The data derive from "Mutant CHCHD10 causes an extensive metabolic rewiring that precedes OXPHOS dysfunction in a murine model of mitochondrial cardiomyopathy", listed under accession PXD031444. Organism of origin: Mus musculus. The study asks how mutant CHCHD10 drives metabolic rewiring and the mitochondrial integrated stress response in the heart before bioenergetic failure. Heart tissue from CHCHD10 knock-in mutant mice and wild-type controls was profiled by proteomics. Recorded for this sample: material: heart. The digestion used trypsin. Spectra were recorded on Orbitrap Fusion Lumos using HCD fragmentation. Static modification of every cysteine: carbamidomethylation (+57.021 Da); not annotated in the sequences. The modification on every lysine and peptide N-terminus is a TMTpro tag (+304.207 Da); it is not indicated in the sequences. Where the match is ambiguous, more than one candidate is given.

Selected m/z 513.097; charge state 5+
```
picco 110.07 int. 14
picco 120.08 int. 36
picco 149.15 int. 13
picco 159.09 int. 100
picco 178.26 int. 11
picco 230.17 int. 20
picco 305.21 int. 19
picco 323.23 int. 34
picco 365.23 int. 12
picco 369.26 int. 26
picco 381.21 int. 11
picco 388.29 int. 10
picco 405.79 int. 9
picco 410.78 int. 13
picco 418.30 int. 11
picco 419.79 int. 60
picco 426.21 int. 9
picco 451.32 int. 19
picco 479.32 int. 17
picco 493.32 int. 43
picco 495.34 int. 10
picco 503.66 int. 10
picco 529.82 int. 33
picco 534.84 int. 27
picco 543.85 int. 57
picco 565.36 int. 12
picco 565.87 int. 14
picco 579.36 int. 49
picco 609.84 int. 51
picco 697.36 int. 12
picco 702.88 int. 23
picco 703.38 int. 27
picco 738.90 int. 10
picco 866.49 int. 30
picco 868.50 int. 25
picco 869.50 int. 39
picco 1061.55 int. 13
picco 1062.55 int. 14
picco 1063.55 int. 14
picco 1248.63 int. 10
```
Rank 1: KTFTAWCNSHLRK - very high, 99%
Modifications: only the fixed ones
Monoisotopic mass: 2560.4518 Da
Precursor neutral mass: 2560.449 Da
Peak annotations:
| m/z | ion |
|---|---|
| 451.32 | y1 |
| 529.82 | y6²⁺ |
| 609.84 | y7²⁺ |
| 702.88 | y8²⁺ |
| 369.26 | b1²⁺ |
| 419.79 | b2²⁺ |
| 493.32 | b3²⁺ |
| 543.85 | b4²⁺ |
| 579.36 | b5²⁺ |
| 410.78 | b2-H2O²⁺ |
| 534.84 | b4-H2O²⁺ |
| 110.07 | immonium H |
| 120.08 | immonium F |
| 159.09 | immonium W |
| 305.21 | whole tag |
| 703.38 | y8²⁺ 13C |